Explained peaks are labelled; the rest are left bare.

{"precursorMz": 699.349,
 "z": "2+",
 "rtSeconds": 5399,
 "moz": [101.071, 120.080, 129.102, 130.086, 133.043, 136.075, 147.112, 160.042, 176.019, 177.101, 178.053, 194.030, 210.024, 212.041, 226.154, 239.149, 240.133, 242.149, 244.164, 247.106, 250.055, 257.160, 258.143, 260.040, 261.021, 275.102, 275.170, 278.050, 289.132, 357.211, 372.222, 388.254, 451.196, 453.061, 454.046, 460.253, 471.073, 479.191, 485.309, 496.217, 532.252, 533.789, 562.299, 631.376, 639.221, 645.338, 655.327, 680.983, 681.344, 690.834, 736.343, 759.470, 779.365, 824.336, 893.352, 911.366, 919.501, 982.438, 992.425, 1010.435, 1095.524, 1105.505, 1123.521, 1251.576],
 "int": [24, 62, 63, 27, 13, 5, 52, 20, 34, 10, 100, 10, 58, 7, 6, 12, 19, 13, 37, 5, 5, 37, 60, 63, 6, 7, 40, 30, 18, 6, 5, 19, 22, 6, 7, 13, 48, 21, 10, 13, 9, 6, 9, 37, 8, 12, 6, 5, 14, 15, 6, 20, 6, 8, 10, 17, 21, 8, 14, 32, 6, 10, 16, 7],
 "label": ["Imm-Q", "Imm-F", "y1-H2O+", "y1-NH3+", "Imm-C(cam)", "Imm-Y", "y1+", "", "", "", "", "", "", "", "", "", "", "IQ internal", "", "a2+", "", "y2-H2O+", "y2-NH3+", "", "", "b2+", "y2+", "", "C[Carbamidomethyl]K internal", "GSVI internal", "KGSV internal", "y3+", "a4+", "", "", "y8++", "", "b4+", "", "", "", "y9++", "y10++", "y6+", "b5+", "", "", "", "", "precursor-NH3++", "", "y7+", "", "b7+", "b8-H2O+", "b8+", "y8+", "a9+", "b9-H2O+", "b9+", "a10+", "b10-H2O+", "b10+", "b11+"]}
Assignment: [Gln->pyro-Glu]-QYGFC[Carbamidomethyl]KGSVIQK (near certain)
Mods: cyclisation to pyroglutamate on the N-terminus and carbamidomethylation on C5; Chemical formula: C63H96N16O18S; Calculated monoisotopic mass: 1396.6809 Da; Share of listed intensity explained: 58%; Bond coverage: 10 of 11; Source protein: Alpha-2-HS-glycoprotein (AHSG, P12763); Position in protein: 226-237; Neutral mass: 1396.683 Da; Stretches of unproven order: Q1-Y2

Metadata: Species in the dataset: Homo sapiens and Mus musculus. Digestion: trypsin. The spectra were recorded on Q Exactive.